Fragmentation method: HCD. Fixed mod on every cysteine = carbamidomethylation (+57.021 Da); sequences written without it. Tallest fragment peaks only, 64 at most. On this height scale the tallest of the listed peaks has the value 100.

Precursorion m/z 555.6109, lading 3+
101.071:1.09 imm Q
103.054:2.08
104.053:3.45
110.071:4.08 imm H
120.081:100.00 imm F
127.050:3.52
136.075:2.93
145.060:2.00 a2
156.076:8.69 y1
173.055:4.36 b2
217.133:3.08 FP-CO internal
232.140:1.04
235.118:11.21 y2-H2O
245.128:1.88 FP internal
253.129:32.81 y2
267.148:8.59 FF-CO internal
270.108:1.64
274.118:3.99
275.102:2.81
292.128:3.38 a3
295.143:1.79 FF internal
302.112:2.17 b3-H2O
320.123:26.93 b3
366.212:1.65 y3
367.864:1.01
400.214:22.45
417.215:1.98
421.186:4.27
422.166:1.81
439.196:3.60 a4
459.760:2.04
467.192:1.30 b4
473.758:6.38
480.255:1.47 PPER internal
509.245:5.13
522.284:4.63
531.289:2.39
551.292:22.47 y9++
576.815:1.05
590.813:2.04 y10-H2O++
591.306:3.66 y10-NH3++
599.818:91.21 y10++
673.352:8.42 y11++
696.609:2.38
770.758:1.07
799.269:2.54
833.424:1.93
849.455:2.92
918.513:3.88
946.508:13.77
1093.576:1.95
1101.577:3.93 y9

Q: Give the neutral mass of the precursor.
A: It comes to 1663.811 Da, via (m/z − 1.00728) × 3.

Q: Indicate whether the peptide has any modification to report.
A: No modification to report.

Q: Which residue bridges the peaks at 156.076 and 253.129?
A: Gap: 97.053 | Match: proline (P) | Residue mass: 97.053

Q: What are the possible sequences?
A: GDFFPPERPQQLPH (firm)

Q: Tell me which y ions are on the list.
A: y1, y2, y3, y9, y10 and y11.